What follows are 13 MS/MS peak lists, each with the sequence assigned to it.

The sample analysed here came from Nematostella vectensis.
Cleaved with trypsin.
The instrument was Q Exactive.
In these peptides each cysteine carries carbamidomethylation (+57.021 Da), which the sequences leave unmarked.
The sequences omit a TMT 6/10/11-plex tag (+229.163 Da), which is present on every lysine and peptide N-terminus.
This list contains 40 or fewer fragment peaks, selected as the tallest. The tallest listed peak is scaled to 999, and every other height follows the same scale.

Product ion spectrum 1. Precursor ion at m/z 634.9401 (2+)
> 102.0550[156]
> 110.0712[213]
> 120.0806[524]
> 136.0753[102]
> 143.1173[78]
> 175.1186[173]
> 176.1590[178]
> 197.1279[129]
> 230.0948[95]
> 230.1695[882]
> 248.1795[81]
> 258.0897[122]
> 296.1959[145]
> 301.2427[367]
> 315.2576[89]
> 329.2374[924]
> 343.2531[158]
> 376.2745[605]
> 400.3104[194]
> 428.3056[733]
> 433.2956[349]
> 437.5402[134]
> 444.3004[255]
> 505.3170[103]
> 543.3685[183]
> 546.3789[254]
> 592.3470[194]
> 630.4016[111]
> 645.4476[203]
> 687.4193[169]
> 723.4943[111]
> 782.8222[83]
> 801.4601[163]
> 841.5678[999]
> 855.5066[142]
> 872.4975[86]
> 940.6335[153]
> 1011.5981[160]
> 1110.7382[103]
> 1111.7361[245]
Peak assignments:
m/z 376.2745: y1+ +K
m/z 433.2956: y2+ +G
m/z 546.3789: y3+ +I
m/z 645.4476: y4+ +V
m/z 841.5678: y6+ +PV
m/z 940.6335: y7+ +V
m/z 329.2374: b1+ +V
m/z 428.3056: b2+ +V
m/z 723.4943: b5+ +PVV
m/z 301.2427: a1+
m/z 400.3104: a2+
m/z 197.1279: int. VP
m/z 296.1959: int. VPV
m/z 230.1695: intact tag
Suggested sequence: VVPVVIGK (prob. 99%)
Mods: only the fixed ones
Calculated monoisotopic mass: 1267.8633 Da
Bond coverage: 6 of 7
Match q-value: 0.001
Protein's organism: Nematostella vectensis

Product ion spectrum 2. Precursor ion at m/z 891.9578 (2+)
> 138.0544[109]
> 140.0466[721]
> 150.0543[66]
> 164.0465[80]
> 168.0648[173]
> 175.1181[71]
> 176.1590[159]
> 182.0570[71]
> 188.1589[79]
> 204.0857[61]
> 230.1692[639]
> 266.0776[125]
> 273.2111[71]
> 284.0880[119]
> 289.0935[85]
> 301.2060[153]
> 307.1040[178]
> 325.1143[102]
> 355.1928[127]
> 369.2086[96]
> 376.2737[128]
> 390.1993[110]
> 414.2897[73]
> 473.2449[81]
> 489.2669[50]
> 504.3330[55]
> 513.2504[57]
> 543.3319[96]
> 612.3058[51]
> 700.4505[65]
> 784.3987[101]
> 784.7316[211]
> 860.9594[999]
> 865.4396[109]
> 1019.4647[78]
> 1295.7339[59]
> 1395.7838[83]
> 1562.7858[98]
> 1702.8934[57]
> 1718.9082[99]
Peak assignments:
m/z 376.2737: y1+ +K
m/z 504.3330: y2+ +Q
m/z 301.2060: b1+ +A
m/z 414.2897: b2+ +L
m/z 543.3319: b3+ +E
m/z 1019.4647: b7+
m/z 700.4505: y4-CH4SO+
m/z 273.2111: a1+
m/z 230.1692: intact tag
Suggested sequence: ALECSNDLM(+15.99)QK (prob. 90%)
Mods: oxidation on M9
Calculated monoisotopic mass: 1781.9058 Da
Bond coverage: 6 of 10
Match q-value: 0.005
Protein's organism: Nematostella vectensis

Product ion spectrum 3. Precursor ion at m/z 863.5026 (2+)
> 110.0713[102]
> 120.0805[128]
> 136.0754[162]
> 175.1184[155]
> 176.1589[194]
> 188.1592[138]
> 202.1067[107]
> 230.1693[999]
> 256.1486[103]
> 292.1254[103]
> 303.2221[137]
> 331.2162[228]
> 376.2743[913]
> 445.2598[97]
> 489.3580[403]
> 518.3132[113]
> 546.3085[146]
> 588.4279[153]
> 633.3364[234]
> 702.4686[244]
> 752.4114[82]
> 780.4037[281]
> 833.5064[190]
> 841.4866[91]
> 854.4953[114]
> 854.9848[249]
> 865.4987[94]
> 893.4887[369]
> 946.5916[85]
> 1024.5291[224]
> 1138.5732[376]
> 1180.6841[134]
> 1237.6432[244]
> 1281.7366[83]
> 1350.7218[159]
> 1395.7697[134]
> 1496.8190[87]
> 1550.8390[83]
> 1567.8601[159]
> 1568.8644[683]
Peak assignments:
m/z 376.2743: y1+ +K
m/z 489.3580: y2+ +L
m/z 588.4279: y3+ +V
m/z 702.4686: y4+ +N
m/z 833.5064: y5+ +M
m/z 946.5916: y6+ +L
m/z 1180.6841: y8+ +SF
m/z 1281.7366: y9+ +T
m/z 1395.7697: y10+ +N
m/z 331.2162: b1+ +T
m/z 445.2598: b2+ +N
m/z 546.3085: b3+ +T
m/z 633.3364: b4+ +S
m/z 780.4037: b5+ +F
m/z 893.4887: b6+ +L
m/z 1024.5291: b7+ +M
m/z 1138.5732: b8+ +N
m/z 1237.6432: b9+ +V
m/z 1350.7218: b10+ +L
m/z 303.2221: a1+
m/z 518.3132: a3+
m/z 752.4114: a5+
m/z 865.4987: a6+
m/z 854.4953: precursor-H2O++
m/z 854.9848: precursor-NH3++
m/z 120.0805: immonium F
m/z 230.1693: intact tag
Suggested sequence: TNTSFLMNVLK (prob. 99%)
Mods: only the fixed ones
Calculated monoisotopic mass: 1724.9901 Da
Bond coverage: 10 of 10
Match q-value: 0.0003
Protein's organism: Nematostella vectensis

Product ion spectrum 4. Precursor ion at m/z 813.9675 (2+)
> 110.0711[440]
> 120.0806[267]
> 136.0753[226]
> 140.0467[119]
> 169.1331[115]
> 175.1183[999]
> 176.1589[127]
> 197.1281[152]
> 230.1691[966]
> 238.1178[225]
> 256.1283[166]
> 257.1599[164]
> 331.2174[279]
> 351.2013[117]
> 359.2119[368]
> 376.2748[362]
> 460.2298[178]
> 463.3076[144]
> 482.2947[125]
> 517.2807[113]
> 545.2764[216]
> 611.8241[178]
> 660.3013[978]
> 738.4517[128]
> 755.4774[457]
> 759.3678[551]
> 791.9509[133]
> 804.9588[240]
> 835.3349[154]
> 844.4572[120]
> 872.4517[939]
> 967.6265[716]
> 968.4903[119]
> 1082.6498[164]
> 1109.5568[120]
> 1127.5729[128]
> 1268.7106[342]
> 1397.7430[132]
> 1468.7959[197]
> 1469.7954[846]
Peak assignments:
m/z 175.1183: y1+ +R
m/z 755.4774: y7+
m/z 967.6265: y9+ +VI
m/z 1082.6498: y10+ +D
m/z 1268.7106: y12+ +GE
m/z 359.2119: b1+ +E
m/z 545.2764: b3+ +GE
m/z 660.3013: b4+ +D
m/z 759.3678: b5+ +V
m/z 872.4517: b6+ +I
m/z 1127.5729: b9+ +PGT
m/z 257.1599: y2-NH3+
m/z 738.4517: y7-NH3+
m/z 1109.5568: b9-H2O+
m/z 331.2174: a1+
m/z 517.2807: a3+
m/z 844.4572: a6+
m/z 804.9588: precursor-H2O++
m/z 238.1178: int. PGT-H2O
m/z 256.1283: int. PGT
m/z 482.2947: int. PGTIL
m/z 230.1691: intact tag
Suggested sequence: EGEDVIPGTILVR (prob. 99%)
Mods: only the fixed ones
Calculated monoisotopic mass: 1625.9191 Da
Bond coverage: 7 of 12
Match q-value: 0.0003
Protein's organism: Nematostella vectensis

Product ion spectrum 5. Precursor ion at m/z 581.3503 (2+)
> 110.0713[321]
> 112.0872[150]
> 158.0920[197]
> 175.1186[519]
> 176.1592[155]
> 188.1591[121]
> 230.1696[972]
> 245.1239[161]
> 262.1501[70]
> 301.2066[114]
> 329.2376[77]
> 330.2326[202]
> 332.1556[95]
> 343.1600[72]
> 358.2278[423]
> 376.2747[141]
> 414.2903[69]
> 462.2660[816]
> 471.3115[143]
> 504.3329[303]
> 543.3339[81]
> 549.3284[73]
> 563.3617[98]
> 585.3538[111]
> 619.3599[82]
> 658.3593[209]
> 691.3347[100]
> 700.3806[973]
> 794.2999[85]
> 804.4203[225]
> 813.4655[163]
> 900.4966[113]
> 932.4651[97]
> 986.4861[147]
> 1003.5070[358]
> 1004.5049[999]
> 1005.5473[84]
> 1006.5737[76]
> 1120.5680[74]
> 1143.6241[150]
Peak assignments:
m/z 376.2747: y1+ +K
m/z 504.3329: y3+ +GA
m/z 619.3599: y4+ +D
m/z 301.2066: b1+ +A
m/z 414.2903: b2+ +L
m/z 543.3339: b3+ +E
m/z 658.3593: b4+ +D
m/z 230.1696: intact tag
Suggested sequence: ALEDGAK (prob. 90%)
Mods: only the fixed ones
Calculated monoisotopic mass: 1160.6807 Da
Bond coverage: 5 of 6
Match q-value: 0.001
Protein's organism: Nematostella vectensis

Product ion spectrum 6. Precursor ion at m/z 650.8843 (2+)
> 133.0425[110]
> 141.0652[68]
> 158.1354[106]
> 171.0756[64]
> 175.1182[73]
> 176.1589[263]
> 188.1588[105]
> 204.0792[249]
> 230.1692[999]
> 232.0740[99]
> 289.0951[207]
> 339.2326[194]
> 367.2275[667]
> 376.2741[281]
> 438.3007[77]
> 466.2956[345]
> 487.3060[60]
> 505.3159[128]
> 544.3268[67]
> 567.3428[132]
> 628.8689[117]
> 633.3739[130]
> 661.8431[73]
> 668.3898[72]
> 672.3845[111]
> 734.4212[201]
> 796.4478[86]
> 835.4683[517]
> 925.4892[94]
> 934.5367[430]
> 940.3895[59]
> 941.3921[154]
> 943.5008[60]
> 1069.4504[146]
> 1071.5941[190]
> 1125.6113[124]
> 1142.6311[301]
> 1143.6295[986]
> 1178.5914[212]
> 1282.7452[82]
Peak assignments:
m/z 376.2741: y1+ +K
m/z 505.3159: y2+ +E
m/z 633.3739: y3+ +Q
m/z 734.4212: y4+ +T
m/z 835.4683: y5+ +T
m/z 934.5367: y6+ +V
m/z 367.2275: b1+ +H
m/z 466.2956: b2+ +V
m/z 567.3428: b3+ +T
m/z 668.3898: b4+ +T
m/z 796.4478: b5+ +Q
m/z 925.4892: b6+ +E
m/z 487.3060: y2-H2O+
m/z 339.2326: a1+
m/z 438.3007: a2+
m/z 230.1692: intact tag
Suggested sequence: HVTTQEK (prob. 99%)
Mods: only the fixed ones
Calculated monoisotopic mass: 1299.7552 Da
Bond coverage: 6 of 6
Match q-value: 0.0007
Protein's organism: Nematostella vectensis

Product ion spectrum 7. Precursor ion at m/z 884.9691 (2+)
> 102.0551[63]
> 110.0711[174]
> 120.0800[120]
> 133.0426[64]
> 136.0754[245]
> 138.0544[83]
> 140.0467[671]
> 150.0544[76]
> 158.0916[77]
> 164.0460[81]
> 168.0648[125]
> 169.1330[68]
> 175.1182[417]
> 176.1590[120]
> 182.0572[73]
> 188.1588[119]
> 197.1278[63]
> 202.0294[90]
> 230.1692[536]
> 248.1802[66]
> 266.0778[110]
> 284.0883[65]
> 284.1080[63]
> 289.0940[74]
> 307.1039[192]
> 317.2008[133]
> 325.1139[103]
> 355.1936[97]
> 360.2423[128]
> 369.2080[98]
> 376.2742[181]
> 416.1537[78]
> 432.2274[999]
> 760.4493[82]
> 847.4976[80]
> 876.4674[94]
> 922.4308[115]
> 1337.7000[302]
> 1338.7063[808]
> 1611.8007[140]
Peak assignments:
m/z 175.1182: y1+ +R
m/z 847.4976: y7+
m/z 1337.7000: y11+
m/z 317.2008: b1+ +S
m/z 432.2274: b2+ +D
m/z 922.4308: b6+
m/z 158.0916: y1-NH3+
m/z 102.0551: immonium E
m/z 136.0754: immonium Y
m/z 230.1692: intact tag
Suggested sequence: SDPTYEISPVYLR (prob. 90%)
Mods: only the fixed ones
Calculated monoisotopic mass: 1767.9246 Da
Bond coverage: 4 of 12
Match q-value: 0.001
Protein's organism: Nematostella vectensis

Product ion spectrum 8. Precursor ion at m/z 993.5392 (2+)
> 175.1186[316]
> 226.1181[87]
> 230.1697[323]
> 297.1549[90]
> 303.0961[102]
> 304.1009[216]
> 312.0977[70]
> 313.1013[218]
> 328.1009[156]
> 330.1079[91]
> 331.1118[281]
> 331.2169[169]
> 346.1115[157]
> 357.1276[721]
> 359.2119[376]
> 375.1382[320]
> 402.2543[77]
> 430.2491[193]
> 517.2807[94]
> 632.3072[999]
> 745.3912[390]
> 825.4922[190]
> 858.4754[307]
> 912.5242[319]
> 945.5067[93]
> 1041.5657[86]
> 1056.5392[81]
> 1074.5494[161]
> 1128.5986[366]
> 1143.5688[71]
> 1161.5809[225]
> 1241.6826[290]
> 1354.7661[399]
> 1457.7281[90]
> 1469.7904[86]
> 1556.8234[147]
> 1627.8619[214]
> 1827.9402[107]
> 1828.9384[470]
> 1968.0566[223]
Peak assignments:
m/z 175.1186: y1+ +R
m/z 825.4922: y7+
m/z 912.5242: y8+ +S
m/z 1041.5657: y9+ +E
m/z 1128.5986: y10+ +S
m/z 1241.6826: y11+ +I
m/z 1354.7661: y12+ +I
m/z 1469.7904: y13+ +D
m/z 1556.8234: y14+ +S
m/z 1627.8619: y15+ +A
m/z 359.2119: b1+ +E
m/z 430.2491: b2+ +A
m/z 517.2807: b3+ +S
m/z 632.3072: b4+ +D
m/z 745.3912: b5+ +I
m/z 858.4754: b6+ +I
m/z 945.5067: b7+ +S
m/z 1074.5494: b8+ +E
m/z 1161.5809: b9+ +S
m/z 1457.7281: b12+ +PQA
m/z 1056.5392: b8-H2O+
m/z 1143.5688: b9-H2O+
m/z 331.2169: a1+
m/z 402.2543: a2+
m/z 226.1181: int. PQ
m/z 297.1549: int. PQA
m/z 230.1697: intact tag
Suggested sequence: EASDIISESPQALQLR (prob. 99%)
Mods: only the fixed ones
Calculated monoisotopic mass: 1985.0632 Da
Bond coverage: 11 of 15
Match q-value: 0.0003

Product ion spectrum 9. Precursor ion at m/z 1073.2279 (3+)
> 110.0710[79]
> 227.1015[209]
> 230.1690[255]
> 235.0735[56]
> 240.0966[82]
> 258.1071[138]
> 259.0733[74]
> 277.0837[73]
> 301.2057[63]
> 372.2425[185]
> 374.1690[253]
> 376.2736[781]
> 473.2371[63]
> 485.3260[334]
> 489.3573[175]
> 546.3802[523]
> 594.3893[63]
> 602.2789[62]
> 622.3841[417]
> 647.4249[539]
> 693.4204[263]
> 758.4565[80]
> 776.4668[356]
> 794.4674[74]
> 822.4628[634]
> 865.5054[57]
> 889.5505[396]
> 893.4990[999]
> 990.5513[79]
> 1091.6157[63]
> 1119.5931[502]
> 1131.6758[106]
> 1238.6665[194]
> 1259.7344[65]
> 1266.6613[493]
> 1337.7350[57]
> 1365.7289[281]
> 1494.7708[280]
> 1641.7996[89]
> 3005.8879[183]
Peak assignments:
m/z 376.2736: y1+ +K
m/z 489.3573: y2+ +I
m/z 546.3802: y3+ +G
m/z 647.4249: y4+ +T
m/z 776.4668: y5+ +E
m/z 889.5505: y6+ +L
m/z 1131.6758: y8+ +EI
m/z 1259.7344: y9+ +Q
m/z 301.2057: b1+ +A
m/z 372.2425: b2+ +A
m/z 485.3260: b3+ +I
m/z 622.3841: b4+ +H
m/z 693.4204: b5+ +A
m/z 822.4628: b6+ +E
m/z 893.4990: b7+ +A
m/z 990.5513: b8+ +P
m/z 1119.5931: b9+ +E
m/z 1266.6613: b10+ +F
m/z 1365.7289: b11+ +V
m/z 1494.7708: b12+ +E
m/z 1641.7996: b13+ +M(+15.99)
m/z 758.4565: y5-H2O+
m/z 594.3893: a4+
m/z 794.4674: a6+
m/z 865.5054: a7+
m/z 1238.6665: a10+
m/z 1337.7350: a11+
m/z 227.1015: int. PE
m/z 235.0735: int. M(+15.99)S
m/z 240.0966: int. EQ-H2O
m/z 258.1071: int. EQ
m/z 259.0733: int. EM(+15.99)-H2O
m/z 277.0837: int. EM(+15.99)
m/z 374.1690: int. PEF
m/z 473.2371: int. PEFV
m/z 602.2789: int. PEFVE
m/z 110.0710: immonium H
m/z 230.1690: intact tag
Suggested sequence: AAIHAEAPEFVEM(+15.99)STEQEILETGIK (prob. 99%)
Mods: oxidation on M13
Calculated monoisotopic mass: 3216.6630 Da
Bond coverage: 21 of 24
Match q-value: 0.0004
Protein's organism: Nematostella vectensis

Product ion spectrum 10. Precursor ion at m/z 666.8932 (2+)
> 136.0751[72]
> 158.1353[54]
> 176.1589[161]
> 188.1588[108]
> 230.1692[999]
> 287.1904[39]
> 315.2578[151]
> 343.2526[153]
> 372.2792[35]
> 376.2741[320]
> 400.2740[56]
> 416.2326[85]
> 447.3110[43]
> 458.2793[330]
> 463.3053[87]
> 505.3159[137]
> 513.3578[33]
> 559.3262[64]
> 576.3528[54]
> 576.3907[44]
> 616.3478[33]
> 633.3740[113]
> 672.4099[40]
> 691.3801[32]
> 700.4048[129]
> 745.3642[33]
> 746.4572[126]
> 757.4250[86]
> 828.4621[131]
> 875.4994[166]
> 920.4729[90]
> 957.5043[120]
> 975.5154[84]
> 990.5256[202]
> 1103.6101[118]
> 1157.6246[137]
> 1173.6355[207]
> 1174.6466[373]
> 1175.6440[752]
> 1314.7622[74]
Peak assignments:
m/z 376.2741: y1+ +K
m/z 505.3159: y2+ +E
m/z 633.3740: y3+ +Q
m/z 746.4572: y4+ +L
m/z 875.4994: y5+ +E
m/z 990.5256: y6+ +D
m/z 343.2526: b1+ +I
m/z 458.2793: b2+ +D
m/z 700.4048: b4+ +EL
m/z 828.4621: b5+ +Q
m/z 957.5043: b6+ +E
m/z 616.3478: y3-NH3+
m/z 315.2578: a1+
m/z 559.3262: a3+
m/z 672.4099: a4+
m/z 230.1692: intact tag
Suggested sequence: IDELQEK (prob. 90%)
Mods: only the fixed ones
Calculated monoisotopic mass: 1331.7702 Da
Bond coverage: 6 of 6

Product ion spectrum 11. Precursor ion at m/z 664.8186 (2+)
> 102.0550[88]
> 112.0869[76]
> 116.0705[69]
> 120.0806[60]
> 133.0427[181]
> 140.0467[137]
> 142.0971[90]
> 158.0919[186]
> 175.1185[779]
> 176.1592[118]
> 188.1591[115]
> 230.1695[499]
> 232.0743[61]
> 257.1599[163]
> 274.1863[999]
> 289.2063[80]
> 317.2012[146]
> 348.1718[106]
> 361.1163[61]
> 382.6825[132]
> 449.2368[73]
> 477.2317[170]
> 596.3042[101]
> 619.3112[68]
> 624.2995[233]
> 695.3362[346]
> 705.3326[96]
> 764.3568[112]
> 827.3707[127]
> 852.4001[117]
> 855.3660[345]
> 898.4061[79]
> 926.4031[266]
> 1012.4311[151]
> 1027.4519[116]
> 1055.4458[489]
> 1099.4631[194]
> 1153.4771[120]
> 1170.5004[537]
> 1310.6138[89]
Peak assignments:
m/z 175.1185: y1+ +R
m/z 274.1863: y2+ +V
m/z 705.3326: y6+
m/z 852.4001: y7+ +F
m/z 1012.4311: y8+ +C
m/z 317.2012: b1+ +S
m/z 477.2317: b2+ +C
m/z 624.2995: b3+ +F
m/z 695.3362: b4+ +A
m/z 855.3660: b5+ +C
m/z 926.4031: b6+ +A
m/z 1055.4458: b7+ +E
m/z 158.0919: y1-NH3+
m/z 257.1599: y2-NH3+
m/z 289.2063: a1+
m/z 449.2368: a2+
m/z 596.3042: a3+
m/z 827.3707: a5+
m/z 898.4061: a6+
m/z 1027.4519: a7+
m/z 232.0743: int. AC
m/z 361.1163: int. CAE
m/z 102.0550: immonium E
m/z 112.0869: immonium R-NH3
m/z 120.0806: immonium F
m/z 133.0427: immonium C(cam)
m/z 230.1695: intact tag
Suggested sequence: SCFACAEVR (prob. 99%)
Mods: only the fixed ones
Calculated monoisotopic mass: 1327.6216 Da
Bond coverage: 8 of 8
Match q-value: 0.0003
Protein's organism: Nematostella vectensis

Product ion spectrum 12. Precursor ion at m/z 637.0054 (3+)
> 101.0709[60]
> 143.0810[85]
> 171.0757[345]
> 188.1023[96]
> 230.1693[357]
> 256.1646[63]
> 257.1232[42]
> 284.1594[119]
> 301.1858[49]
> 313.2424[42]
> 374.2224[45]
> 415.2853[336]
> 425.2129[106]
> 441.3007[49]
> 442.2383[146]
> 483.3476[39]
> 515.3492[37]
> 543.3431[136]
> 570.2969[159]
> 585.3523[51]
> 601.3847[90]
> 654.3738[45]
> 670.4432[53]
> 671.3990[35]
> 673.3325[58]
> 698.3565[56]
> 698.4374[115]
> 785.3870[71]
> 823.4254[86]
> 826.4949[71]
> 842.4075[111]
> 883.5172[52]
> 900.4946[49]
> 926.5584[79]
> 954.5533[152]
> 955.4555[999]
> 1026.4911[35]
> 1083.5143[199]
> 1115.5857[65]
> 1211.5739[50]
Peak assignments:
m/z 601.3847: y4+
m/z 826.4949: y7+ +APG
m/z 883.5172: y8+ +G
m/z 374.2224: b2+ +GS
m/z 1083.5143: b10+
m/z 415.2853: y2-H2O+
m/z 101.0709: immonium Q
m/z 230.1693: intact tag
Suggested sequence: GSPGDTGPQGAPGPAGK (prob. 85%); else anything else (prob. 15%)
Mods: only the fixed ones
Calculated monoisotopic mass: 1908.0107 Da
Bond coverage: 4 of 16
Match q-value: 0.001
Protein's organism: Nematostella vectensis

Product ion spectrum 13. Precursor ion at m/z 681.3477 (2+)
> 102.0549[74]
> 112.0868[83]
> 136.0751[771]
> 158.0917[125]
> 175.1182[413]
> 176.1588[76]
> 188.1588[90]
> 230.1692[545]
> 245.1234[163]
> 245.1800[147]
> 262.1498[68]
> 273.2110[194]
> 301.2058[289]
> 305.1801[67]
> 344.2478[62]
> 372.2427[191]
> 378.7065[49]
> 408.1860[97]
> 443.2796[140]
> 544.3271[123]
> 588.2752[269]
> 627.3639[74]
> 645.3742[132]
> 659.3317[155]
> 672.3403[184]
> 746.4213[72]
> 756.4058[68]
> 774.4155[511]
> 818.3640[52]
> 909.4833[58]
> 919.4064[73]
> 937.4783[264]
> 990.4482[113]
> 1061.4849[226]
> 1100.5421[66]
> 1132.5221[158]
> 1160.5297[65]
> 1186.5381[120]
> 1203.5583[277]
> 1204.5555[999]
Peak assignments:
m/z 175.1182: y1+ +R
m/z 262.1498: y2+ +S
m/z 588.2752: y4+ +YY
m/z 818.3640: y6+ +TE
m/z 919.4064: y7+ +T
m/z 990.4482: y8+ +A
m/z 1061.4849: y9+ +A
m/z 301.2058: b1+ +A
m/z 372.2427: b2+ +A
m/z 443.2796: b3+ +A
m/z 544.3271: b4+ +T
m/z 645.3742: b5+ +T
m/z 774.4155: b6+ +E
m/z 937.4783: b7+ +Y
m/z 1100.5421: b8+ +Y
m/z 158.0917: y1-NH3+
m/z 245.1234: y2-NH3+
m/z 408.1860: y3-NH3+
m/z 627.3639: b5-H2O+
m/z 756.4058: b6-H2O+
m/z 273.2110: a1+
m/z 344.2478: a2+
m/z 746.4213: a6+
m/z 909.4833: a7+
m/z 672.3403: precursor-H2O++
m/z 102.0549: immonium E
m/z 112.0868: immonium R-NH3
m/z 136.0751: immonium Y
m/z 230.1692: intact tag
Suggested sequence: AAATTEYYSR (prob. 99%)
Mods: only the fixed ones
Calculated monoisotopic mass: 1360.6826 Da
Bond coverage: 9 of 9
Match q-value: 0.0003
Protein's organism: Nematostella vectensis